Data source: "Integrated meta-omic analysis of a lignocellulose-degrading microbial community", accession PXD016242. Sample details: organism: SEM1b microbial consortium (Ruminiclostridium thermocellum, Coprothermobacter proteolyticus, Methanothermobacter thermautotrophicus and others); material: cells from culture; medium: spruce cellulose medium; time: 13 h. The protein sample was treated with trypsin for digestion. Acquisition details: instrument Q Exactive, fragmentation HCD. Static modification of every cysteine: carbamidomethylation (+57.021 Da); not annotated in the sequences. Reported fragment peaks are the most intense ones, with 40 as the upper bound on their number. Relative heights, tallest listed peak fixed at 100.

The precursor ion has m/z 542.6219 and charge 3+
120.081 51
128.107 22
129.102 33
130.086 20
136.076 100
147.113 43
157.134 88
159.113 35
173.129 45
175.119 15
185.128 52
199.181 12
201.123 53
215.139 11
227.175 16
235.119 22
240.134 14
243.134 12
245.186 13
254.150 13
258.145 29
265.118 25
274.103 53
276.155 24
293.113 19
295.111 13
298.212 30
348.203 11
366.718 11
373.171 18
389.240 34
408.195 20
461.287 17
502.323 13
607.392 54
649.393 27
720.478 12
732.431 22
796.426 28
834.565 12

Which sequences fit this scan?
VTGDISGSIM(+15.99)FILEK
Assignment confidence: 99%

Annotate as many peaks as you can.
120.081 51 immonium F
128.107 22 unknown
129.102 33 y1-H2O
130.086 20 y1-NH3
136.076 100 unknown
147.113 43 y1
157.134 88 unknown
159.113 35 unknown
173.129 45 a2
175.119 15 unknown
185.128 52 unknown
199.181 12 unknown
201.123 53 b2
215.139 11 unknown
227.175 16 unknown
235.119 22 unknown
240.134 14 b3-H2O
243.134 12 unknown
245.186 13 unknown
254.150 13 unknown
258.145 29 b3
265.118 25 unknown
274.103 53 internal TGD
276.155 24 y2
293.113 19 unknown
295.111 13 unknown
298.212 30 unknown
348.203 11 unknown
366.718 11 unknown
373.171 18 b4
389.240 34 y3
408.195 20 internal IM(+15.99)F
461.287 17 unknown
502.323 13 y4
607.392 54 unknown
649.393 27 y5
720.478 12 unknown
732.431 22 y6-CH4SO
796.426 28 y6
834.565 12 unknown

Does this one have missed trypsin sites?
Zero missed sites.

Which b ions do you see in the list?
b2, b3 and b4.

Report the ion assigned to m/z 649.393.
Identity of m/z 649.393: y5 - the last 5 residues (FILEK), charge 1+.